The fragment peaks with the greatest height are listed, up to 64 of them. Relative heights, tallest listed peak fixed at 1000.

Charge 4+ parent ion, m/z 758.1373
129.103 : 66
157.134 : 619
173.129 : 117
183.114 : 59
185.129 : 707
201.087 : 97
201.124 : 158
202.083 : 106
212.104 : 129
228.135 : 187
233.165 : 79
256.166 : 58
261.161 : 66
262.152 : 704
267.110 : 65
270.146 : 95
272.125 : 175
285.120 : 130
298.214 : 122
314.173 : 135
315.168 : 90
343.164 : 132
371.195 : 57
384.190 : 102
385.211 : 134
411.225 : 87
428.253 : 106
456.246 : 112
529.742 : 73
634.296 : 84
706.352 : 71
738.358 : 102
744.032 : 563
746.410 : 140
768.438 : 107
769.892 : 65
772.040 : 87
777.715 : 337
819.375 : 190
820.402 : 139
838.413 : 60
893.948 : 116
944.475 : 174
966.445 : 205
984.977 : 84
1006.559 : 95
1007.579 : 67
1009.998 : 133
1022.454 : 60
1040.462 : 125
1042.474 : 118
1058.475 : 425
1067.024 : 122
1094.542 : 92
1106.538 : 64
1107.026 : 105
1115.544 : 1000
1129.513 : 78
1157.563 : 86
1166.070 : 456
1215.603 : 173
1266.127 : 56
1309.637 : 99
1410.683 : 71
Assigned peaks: a2 = 157.13, internal TV-CO = 173.13, internal TV-H2O = 183.11, b2 = 185.13, internal TV = 201.12, internal NS = 202.08, internal PN = 212.10, internal IN = 228.14, y2 = 262.15, b3 = 298.21, internal INS = 315.17, internal IINS = 428.25, y5 = 634.30, y19+++ = 744.03, y13++ = 769.89, y20+++ = 777.72, y7 = 819.38, y15++ = 893.95, y16++ = 944.48, y8 = 966.45, y17++ = 1010.00, y18++ = 1067.02, y9 = 1094.54, y19-H2O++ = 1106.54, y19-NH3++ = 1107.03, y19++ = 1115.54, y20-NH3++ = 1157.56, y20++ = 1166.07, y21++ = 1215.60, y22++ = 1266.13, y11 = 1309.64, y12 = 1410.68
ID: AIINSTVTPNMTFTKTSQKFGQWADSR [0.99]
Modifications: none; Molecular formula: C133H209N37O42S; Theoretical neutral mass: 3028.5077 Da; Intensity explained: 68%; Bonds covered: 18 of 26; From protein: Homer protein homolog 3 (HOMER3, Q9NSC5); Protein's organism: Homo sapiens; Precursor neutral mass: 3028.520 Da; Stretches of unproven order: A1-I2, N4-S5, F13-T14, S17-Q18, G21-Q22, W23-D25, S26-R27

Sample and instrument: Species sampled: Homo sapiens. Protease for the digest: trypsin. Precursors were fragmented using HCD.